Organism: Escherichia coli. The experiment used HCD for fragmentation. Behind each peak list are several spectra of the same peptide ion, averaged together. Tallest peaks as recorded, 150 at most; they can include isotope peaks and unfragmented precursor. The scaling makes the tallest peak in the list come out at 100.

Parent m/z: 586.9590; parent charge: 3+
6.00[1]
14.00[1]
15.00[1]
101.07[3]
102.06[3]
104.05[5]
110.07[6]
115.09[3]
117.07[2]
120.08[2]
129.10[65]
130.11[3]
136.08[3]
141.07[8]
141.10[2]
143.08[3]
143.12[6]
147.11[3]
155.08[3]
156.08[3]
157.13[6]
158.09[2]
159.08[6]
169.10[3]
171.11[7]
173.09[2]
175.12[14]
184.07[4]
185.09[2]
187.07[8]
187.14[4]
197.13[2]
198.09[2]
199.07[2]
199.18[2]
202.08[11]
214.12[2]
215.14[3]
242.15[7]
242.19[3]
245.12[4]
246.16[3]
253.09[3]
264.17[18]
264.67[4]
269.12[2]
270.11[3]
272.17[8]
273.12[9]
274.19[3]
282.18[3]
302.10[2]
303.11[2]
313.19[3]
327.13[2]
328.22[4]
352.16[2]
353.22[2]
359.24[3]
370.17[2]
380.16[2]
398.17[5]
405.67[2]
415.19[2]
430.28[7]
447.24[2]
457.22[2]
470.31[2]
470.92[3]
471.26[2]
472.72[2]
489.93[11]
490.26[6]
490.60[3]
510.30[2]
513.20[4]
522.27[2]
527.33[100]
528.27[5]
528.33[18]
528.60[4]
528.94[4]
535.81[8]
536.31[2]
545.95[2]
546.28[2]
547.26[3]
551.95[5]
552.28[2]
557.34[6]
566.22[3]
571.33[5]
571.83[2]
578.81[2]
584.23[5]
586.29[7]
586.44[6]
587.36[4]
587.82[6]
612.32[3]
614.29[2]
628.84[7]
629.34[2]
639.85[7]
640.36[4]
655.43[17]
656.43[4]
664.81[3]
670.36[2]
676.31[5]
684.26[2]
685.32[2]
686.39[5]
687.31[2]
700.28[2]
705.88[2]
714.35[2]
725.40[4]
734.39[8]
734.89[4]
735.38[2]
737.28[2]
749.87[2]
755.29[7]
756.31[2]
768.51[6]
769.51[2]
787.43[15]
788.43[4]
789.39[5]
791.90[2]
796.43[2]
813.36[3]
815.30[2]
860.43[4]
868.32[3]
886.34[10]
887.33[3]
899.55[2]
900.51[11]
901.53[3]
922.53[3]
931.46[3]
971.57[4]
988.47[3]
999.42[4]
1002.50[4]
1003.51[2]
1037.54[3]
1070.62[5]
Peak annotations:
175.12	y1 +R
246.16	y2 +A
430.28	y4 +AL
527.33	y5 +P
264.17	y5^2+
655.43	y6 +K
328.22	y6^2+
768.51	y7 +L
899.55	y8 +M
1070.62	y10 +GN
535.81	y10^2+
571.33	y11^2+ +A
628.84	y12^2+ +D
187.07	b2 +AD
158.09	y1-17
510.30	y5-17
159.08	a2
282.18	int PAL
303.11	int GNM
353.22	int PALA
104.05	M immonium
264.67	y5^2+ isotope
528.33	y5 isotope
536.31	y10^2+ isotope
571.83	y11^2+ isotope
629.34	y12^2+ isotope
656.43	y6 isotope
769.51	y7 isotope
Likeliest peptide: ADGAM(+57.02)DAGNMLKPALAR
Match confidence: 0.70
Lower-ranked matches: (+57.02)-ADGAMDAGNMLKPALAR, probability 0.25
The peaks do not settle the modification site.
Source protein: Chaperone protein ClpB (clpB, P63284)
Location: 289-305